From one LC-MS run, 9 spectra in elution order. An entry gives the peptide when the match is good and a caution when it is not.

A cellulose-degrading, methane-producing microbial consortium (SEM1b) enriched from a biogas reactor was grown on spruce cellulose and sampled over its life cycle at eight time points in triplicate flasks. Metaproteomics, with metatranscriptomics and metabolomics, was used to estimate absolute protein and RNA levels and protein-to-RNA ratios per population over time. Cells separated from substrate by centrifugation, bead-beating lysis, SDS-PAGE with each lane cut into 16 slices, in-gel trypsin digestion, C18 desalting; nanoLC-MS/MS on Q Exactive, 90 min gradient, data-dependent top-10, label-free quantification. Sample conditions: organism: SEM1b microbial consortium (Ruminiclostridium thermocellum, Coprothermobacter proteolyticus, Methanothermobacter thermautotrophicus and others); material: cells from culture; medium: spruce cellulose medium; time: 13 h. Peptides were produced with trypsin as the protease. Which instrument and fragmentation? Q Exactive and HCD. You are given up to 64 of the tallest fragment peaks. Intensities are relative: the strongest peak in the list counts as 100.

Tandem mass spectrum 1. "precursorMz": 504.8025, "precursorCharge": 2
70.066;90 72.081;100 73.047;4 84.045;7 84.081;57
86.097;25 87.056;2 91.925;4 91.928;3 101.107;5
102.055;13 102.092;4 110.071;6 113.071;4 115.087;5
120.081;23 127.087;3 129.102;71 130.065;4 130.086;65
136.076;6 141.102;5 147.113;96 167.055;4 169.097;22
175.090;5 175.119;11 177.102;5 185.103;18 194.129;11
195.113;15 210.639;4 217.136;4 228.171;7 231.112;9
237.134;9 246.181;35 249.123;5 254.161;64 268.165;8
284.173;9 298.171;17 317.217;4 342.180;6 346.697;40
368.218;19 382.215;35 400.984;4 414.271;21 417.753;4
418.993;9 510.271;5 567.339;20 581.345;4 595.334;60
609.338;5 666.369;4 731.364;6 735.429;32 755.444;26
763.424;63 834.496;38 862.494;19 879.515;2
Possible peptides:
  PRPPFPAVK: 0.98
Elemental formula: C49H77N13O10; Intensity explained: 82%; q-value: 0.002; Source protein: NADH dehydrogenase (Quinone) (Cthe_0341, A3DCA0); Organism: Acetivibrio thermocellus; Neutral mass: 1007.590 Da
Marked peaks: 70.066 -> imm(P) | 72.081 -> imm(V) | 84.081 -> imm(K-NH3) | 101.107 -> imm(K) | 120.081 -> imm(F) | 129.102 -> y1-H2O | 130.086 -> y1-NH3 | 141.102 -> int PA-CO | 147.113 -> y1 | 169.097 -> int PA | 195.113 -> int PP | 228.171 -> y2-H2O | 237.134 -> b2-NH3 | 246.181 -> y2 | 254.161 -> b2 | 268.165 -> int PAV | 298.171 -> b5 2+ | 317.217 -> y3 | 342.180 -> int PPF | 346.697 -> b6 2+ | 382.215 -> b7 2+ | 414.271 -> y4 | 510.271 -> int PPFPA | 567.339 -> a5 | 595.334 -> b5 | 609.338 -> int PPFPAV | 735.429 -> a7 | 755.444 -> y7 | 763.424 -> b7 | 834.496 -> a8 | 862.494 -> b8

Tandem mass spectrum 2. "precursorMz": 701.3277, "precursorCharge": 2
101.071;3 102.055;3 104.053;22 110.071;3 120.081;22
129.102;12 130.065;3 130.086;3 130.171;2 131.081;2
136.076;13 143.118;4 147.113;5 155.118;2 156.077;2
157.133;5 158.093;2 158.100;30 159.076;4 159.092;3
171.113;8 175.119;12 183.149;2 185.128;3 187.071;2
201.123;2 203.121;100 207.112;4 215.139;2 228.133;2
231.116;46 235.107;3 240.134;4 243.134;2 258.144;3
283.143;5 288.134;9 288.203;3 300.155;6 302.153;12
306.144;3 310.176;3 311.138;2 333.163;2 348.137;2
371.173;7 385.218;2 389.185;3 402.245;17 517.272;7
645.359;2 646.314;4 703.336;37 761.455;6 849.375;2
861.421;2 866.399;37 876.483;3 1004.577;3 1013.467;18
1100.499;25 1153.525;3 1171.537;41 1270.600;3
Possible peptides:
  MVASFYGEDNIR: 0.75
Neutral mass: 1400.641 Da
Marked peaks: 102.055 -> imm(E) | 104.053 -> imm(M) | 120.081 -> imm(F) | 131.081 -> int AS-CO | 136.076 -> imm(Y) | 143.118 -> int VA-CO | 158.093 -> y1-NH3 | 159.076 -> int AS | 171.113 -> int VA | 175.119 -> y1 | 187.071 -> int GE | 203.121 -> a2 | 207.112 -> int SF-CO | 228.133 -> int NI | 231.116 -> b2 | 235.107 -> int SF | 240.134 -> int VAS-H2O | 258.144 -> int VAS | 283.143 -> int FY-CO | 288.134 -> int ASF-H2O | 288.203 -> y2 | 302.153 -> b3 | 306.144 -> int ASF | 311.138 -> int FY | 371.173 -> b4-H2O | 385.218 -> y3-NH3 | 389.185 -> b4 | 402.245 -> y3 | 517.272 -> y4 | 646.314 -> y5 | 703.336 -> y6 | 849.375 -> y7-NH3 | 866.399 -> y7 | 1013.467 -> y8 | 1100.499 -> y9 | 1153.525 -> y10-H2O | 1171.537 -> y10 | 1270.600 -> y11

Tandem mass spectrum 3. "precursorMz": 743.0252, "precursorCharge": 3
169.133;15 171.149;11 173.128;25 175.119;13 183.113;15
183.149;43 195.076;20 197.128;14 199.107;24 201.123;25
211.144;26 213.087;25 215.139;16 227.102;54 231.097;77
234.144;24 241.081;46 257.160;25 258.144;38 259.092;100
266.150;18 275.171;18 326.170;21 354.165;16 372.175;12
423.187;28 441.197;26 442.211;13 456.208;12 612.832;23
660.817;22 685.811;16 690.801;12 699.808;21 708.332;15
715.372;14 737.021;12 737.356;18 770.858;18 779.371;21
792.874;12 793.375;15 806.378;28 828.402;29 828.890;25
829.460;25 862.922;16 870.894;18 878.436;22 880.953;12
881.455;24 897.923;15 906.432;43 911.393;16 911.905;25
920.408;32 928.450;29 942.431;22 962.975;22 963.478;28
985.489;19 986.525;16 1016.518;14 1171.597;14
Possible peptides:
  EELSLAYTPGVAEPC(cam)LAIQK + a calcium ion in place of two protons (+37.947 Da) (site open): 0.40
Neutral mass: 2226.054 Da
Marked peaks: 231.097 -> a2 | 241.081 -> b2-H2O | 257.160 -> y2-H2O | 258.144 -> y2-NH3 | 259.092 -> b2 | 275.171 -> y2 | 354.165 -> b3-H2O | 372.175 -> b3 | 441.197 -> b4-H2O | 442.211 -> int PC(cam)LA | 660.817 -> y12 2+ | 715.372 -> y6-NH3 | 737.021 -> prec-H2O 3+ | 737.356 -> prec-NH3 3+ | 792.874 -> y14 2+ | 793.375 -> y14 2+ isotope | 829.460 -> y7 | 928.450 -> y17 2+

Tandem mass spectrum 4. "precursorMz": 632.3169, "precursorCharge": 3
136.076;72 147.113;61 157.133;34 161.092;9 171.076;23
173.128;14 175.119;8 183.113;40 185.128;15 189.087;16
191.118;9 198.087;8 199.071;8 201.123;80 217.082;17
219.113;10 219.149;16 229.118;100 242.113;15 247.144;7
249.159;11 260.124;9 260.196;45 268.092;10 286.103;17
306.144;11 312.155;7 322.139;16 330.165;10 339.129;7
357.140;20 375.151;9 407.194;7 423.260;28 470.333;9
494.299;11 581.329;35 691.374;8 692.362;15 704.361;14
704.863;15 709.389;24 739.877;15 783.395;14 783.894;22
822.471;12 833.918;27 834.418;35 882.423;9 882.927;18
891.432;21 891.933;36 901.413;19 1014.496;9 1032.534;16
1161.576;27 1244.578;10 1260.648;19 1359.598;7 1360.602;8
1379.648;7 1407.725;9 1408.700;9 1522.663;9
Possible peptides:
  IDTSAFVESTLQSAYIK plus a sodium ion in place of a proton (+21.982 Da), site not determined: 0.90
Source protein: Extracellular solute-binding protein family 1 (Cthe_1020, A3DE73); Organism: Acetivibrio thermocellus; Neutral mass: 1893.929 Da
Marked peaks: 136.076 -> imm(Y) | 147.113 -> y1 | 161.092 -> int TS-CO | 171.076 -> int TS-H2O | 189.087 -> int TS | 191.118 -> int AF-CO | 199.071 -> int DT-H2O | 201.123 -> a2 | 217.082 -> int DT | 219.113 -> int AF | 219.149 -> int FV-CO | 229.118 -> b2 | 242.113 -> int TSA-H2O | 247.144 -> int FV | 260.124 -> int TSA | 260.196 -> y2 | 306.144 -> int SAF | 312.155 -> b3-H2O | 322.139 -> int SAY | 330.165 -> b3 | 375.151 -> int DTSA | 407.194 -> int TSAF | 423.260 -> y3 | 494.299 -> y4 | 581.329 -> y5 | 691.374 -> y6-H2O | 692.362 -> y6-NH3 | 704.361 -> y12 2+ | 704.863 -> y12 2+ isotope | 709.389 -> y6 | 739.877 -> y13 2+ | 783.395 -> y14 2+ | 783.894 -> y14 2+ isotope | 822.471 -> y7 | 833.918 -> y15 2+ | 834.418 -> y15 2+ isotope | 882.423 -> y16-H2O 2+ | 882.927 -> y16-H2O 2+ isotope | 891.432 -> y16 2+ | 891.933 -> y16 2+ isotope | 1161.576 -> y10 | 1260.648 -> y11

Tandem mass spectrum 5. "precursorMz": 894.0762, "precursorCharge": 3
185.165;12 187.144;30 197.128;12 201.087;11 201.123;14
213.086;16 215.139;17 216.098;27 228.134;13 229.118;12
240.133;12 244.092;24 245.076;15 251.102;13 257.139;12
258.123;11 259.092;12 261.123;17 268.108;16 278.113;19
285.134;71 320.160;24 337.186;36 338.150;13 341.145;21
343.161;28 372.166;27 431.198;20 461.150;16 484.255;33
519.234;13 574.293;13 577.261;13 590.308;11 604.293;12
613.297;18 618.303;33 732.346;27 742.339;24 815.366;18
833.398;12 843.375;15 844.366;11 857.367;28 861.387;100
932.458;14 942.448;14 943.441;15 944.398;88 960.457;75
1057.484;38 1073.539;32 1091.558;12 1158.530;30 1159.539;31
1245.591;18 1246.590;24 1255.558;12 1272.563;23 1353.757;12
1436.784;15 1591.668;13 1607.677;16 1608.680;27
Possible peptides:
  FHSFVNEVIGDYNTLSDEEFW(kyn)K: 0.90
Elemental formula: C123H170N28O40; Intensity explained: 81%; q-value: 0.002; Source protein: DUF1911 domain-containing protein (Cthe_1196, A3DEP9); Organism: Acetivibrio thermocellus; Neutral mass: 2679.207 Da
Marked peaks: 187.144 -> int TL-CO | 197.128 -> int TL-H2O | 201.123 -> int LS | 215.139 -> int TL | 216.098 -> int NT | 229.118 -> int EV | 244.092 -> int NE | 245.076 -> int DE | 257.139 -> a2 | 259.092 -> int EE | 278.113 -> int YN | 285.134 -> b2 | 320.160 -> y2-NH3 | 337.186 -> y2 | 338.150 -> int FW(kyn) | 343.161 -> int VNE | 372.166 -> b3 | 431.198 -> b7 2+ | 461.150 -> int SDEE | 484.255 -> y3 | 519.234 -> b4 | 590.308 -> a5 | 613.297 -> y4 | 618.303 -> b5 | 732.346 -> b6 | 742.339 -> y5 | 833.398 -> a7 | 843.375 -> b7-H2O | 844.366 -> b7-NH3 | 857.367 -> y6 | 861.387 -> b7 | 932.458 -> a8 | 942.448 -> b8-H2O | 944.398 -> y7 | 960.457 -> b8 | 1057.484 -> y8 | 1073.539 -> b9 | 1158.530 -> y9 | 1159.539 -> y9 isotope | 1245.591 -> b11 | 1246.590 -> b11 isotope | 1272.563 -> y10 | 1607.677 -> y13 | 1608.680 -> y13 isotope

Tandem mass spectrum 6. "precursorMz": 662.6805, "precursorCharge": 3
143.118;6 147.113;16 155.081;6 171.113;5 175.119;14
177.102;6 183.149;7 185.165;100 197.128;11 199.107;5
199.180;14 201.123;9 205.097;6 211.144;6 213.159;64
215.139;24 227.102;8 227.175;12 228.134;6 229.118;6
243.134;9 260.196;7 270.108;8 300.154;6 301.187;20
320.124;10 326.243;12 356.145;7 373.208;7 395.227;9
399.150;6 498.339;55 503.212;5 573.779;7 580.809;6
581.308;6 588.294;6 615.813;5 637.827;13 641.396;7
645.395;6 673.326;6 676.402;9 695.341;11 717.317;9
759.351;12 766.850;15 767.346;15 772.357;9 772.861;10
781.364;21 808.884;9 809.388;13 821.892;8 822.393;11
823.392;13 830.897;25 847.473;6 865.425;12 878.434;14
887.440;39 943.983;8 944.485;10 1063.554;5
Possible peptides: not identified
Neutral mass: 1985.020 Da

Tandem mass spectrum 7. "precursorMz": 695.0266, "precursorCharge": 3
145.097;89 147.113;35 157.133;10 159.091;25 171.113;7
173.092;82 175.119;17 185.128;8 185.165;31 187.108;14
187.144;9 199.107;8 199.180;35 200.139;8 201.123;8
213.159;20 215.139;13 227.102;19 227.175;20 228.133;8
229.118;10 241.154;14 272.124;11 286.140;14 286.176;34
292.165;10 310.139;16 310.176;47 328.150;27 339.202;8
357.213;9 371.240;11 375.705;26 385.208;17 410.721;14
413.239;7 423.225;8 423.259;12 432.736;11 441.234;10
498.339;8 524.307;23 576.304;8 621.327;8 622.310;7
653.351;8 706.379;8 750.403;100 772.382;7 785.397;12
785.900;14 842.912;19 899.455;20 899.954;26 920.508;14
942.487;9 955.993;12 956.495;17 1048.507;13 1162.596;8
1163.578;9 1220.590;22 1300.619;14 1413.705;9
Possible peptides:
  TAIIDGVIGWDGIPETLYK plus a sodium ion in place of a proton (+21.982 Da), site not determined: 0.90
Source protein: Beta-lactamase domain protein (Cthe_1485, A3DFI5); Organism: Acetivibrio thermocellus; Neutral mass: 2082.058 Da
Marked peaks: 145.097 -> a2 | 147.113 -> y1 | 157.133 -> int AI-CO | 159.091 -> imm(W) | 171.113 -> int IG | 173.092 -> b2 | 185.128 -> int AI | 185.165 -> int VI-CO | 187.144 -> int TL-CO | 199.107 -> int PE-CO | 199.180 -> int II-CO | 201.123 -> int ID-CO | 213.159 -> int VI | 215.139 -> int TL | 227.102 -> int PE | 227.175 -> int II | 229.118 -> int ID | 272.124 -> int DGV | 286.140 -> int IDG | 286.176 -> b3 | 292.165 -> y2-H2O | 310.139 -> int PET-H2O | 310.176 -> y2 | 328.150 -> int PET | 375.705 -> y6 2+ | 385.208 -> int IDGV | 413.239 -> int AIID | 423.259 -> y3 | 441.234 -> int IPET | 524.307 -> y4 | 653.351 -> y5 | 750.403 -> y6 | 785.397 -> y14 2+ | 785.900 -> y14 2+ isotope | 842.912 -> y15 2+ | 899.455 -> y16 2+ | 899.954 -> y16 2+ isotope | 920.508 -> y8 | 955.993 -> y17 2+ | 956.495 -> y17 2+ isotope | 1163.578 -> b11 | 1220.590 -> b12 | 1300.619 -> y11 | 1413.705 -> y12

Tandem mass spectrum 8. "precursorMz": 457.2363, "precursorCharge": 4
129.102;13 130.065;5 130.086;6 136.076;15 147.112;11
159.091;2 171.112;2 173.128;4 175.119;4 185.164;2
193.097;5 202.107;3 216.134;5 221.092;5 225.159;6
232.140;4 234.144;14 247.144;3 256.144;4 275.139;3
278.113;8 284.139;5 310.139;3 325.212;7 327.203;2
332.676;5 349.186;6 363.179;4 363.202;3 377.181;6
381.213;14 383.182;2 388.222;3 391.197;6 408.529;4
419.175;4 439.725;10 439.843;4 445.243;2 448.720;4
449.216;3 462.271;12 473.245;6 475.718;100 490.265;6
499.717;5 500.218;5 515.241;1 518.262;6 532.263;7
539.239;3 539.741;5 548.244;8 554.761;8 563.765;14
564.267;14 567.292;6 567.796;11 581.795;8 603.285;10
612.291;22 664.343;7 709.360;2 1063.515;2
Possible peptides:
  LGYGVLPPDLVPWFSK with a calcium ion in place of two protons (+37.947 Da); the site is not settled: 0.90
Source protein: Aminotransferase (COPRO5265_1194, B5Y9Q5); Organism: Coprothermobacter proteolyticus; Neutral mass: 1824.916 Da
Marked peaks: 129.102 -> y1-H2O | 130.086 -> y1-NH3 | 136.076 -> imm(Y) | 147.112 -> y1 | 159.091 -> imm(W) | 171.112 -> b2 | 216.134 -> y2-H2O | 234.144 -> y2 | 278.113 -> int GYG | 332.676 -> y5 2+ | 363.202 -> y3-H2O | 377.181 -> int GYGV | 381.213 -> y3 | 391.197 -> b4 | 462.271 -> a5 | 490.265 -> b5 | 515.241 -> y8 2+ | 554.761 -> y9-H2O 2+ | 563.765 -> y9 2+ | 564.267 -> y9 2+ isotope | 567.292 -> y4 | 603.285 -> y10-H2O 2+ | 612.291 -> y10 2+ | 664.343 -> y5 | 709.360 -> y12-H2O 2+ | 1063.515 -> b10

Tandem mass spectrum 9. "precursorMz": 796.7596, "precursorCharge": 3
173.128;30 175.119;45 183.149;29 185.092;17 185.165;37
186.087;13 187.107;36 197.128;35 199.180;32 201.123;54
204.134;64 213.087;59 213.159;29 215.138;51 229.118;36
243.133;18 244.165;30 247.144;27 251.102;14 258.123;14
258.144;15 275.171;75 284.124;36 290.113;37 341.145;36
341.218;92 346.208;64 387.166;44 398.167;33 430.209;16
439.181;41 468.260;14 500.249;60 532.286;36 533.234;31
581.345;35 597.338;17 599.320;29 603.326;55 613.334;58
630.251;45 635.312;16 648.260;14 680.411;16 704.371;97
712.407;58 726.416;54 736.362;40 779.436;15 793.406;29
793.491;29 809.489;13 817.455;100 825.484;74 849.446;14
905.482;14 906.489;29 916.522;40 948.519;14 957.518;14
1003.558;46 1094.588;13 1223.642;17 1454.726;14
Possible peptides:
  VPSW(ox)ILIPDAGGYSVLTAWAAGK: 0.70
Neutral mass: 2387.257 Da
Marked peaks: 186.087 -> int AGG | 187.107 -> y2-NH3 | 197.128 -> b2 | 204.134 -> y2 | 258.144 -> y3-NH3 | 275.171 -> y3 | 284.124 -> int PDA | 341.145 -> int PDAG | 346.208 -> y4 | 387.166 -> int PSW(ox) | 398.167 -> int PDAGG | 430.209 -> int TAWA | 500.249 -> int PSW(ox)I | 532.286 -> y5 | 599.320 -> b5 | 603.326 -> y6 | 613.334 -> int PSW(ox)IL | 704.371 -> y7 | 712.407 -> b6 | 726.416 -> int PSW(ox)ILI | 817.455 -> y8 | 825.484 -> b7 | 916.522 -> y9 | 1003.558 -> y10 | 1223.642 -> y12 | 1454.726 -> b14-H2O